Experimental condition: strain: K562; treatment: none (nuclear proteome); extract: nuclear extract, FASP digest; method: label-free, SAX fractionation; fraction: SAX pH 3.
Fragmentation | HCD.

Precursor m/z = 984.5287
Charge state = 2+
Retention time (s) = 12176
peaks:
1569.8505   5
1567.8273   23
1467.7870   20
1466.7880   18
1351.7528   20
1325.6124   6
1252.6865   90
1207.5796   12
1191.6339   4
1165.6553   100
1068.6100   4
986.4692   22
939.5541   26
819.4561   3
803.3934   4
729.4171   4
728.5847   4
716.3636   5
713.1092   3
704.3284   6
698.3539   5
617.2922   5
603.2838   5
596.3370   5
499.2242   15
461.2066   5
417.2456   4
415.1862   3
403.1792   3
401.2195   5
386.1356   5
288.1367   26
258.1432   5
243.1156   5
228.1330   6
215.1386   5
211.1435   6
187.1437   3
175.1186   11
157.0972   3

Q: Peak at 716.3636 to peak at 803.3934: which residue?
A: Peak-to-peak difference 87.0298; matches serine (S), residue mass 87.0320.

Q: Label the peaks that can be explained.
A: y1 +R at 175.1186 | y3 +LE at 417.2456 | y6 +QAL at 729.4171 | y8 +PL at 939.5541 | y9 +E at 1068.6100 | y10 +P at 1165.6553 | y11 +S at 1252.6865 | y12 +V at 1351.7528 | y13 +D at 1466.7880 | y14 +T at 1567.8273 | b2 +GV at 157.0972 | b3 +M at 288.1367 | b4 +L at 401.2195 | b6 +TD at 617.2922 | b7 +V at 716.3636 | b8 +S at 803.3934 | b7-18 at 698.3539 | int LT-28 at 187.1437 | int PL at 211.1435 | int LT at 215.1386 | int TDVS at 403.1792 | int MLTD at 461.2066 | y13 M+1 at 1467.7870

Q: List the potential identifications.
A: GVMLTDVSPEPLQALLER
Match confidence: 99%
Lower-ranked matches: none

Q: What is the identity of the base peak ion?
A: m/z 1165.6553 is due to y10, that is, the last 10 residues (PEPLQALLER), charge 1+.

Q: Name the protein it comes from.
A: Melanoma antigen preferentially expressed in tumors (PRAME, P78395), residues 358 to 375.

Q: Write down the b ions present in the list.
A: b2, b3, b4, b6, b7 and b8.